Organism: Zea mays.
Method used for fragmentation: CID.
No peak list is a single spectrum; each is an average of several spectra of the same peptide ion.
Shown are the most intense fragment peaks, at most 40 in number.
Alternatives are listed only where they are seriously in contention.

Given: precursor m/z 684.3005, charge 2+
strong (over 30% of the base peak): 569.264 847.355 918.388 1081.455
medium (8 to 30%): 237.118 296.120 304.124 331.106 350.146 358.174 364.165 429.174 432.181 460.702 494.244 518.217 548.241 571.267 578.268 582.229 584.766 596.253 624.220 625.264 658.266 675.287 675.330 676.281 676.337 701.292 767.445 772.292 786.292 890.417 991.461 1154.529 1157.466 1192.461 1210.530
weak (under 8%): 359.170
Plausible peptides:
  TGQYAYDYC[+57.0215]VK (probable)
Modified residues: carbamidomethylation on C9
Calculated monoisotopic mass: 1366.5864 Da
Explained intensity: 48%
Backbone bonds with an ion: 4 of 10
Order not fixed by the main ion series: T1-Q3, Y6-D7, Y8-K11
Annotated peaks: 432.181 b4-H2O, 569.264 y4, 596.253 y9-H2O++, 625.264 y10-NH3++, 675.287 precursor-H2O++, 847.355 y6, 918.388 y7, 1081.455 y8, 1192.461 y9-NH3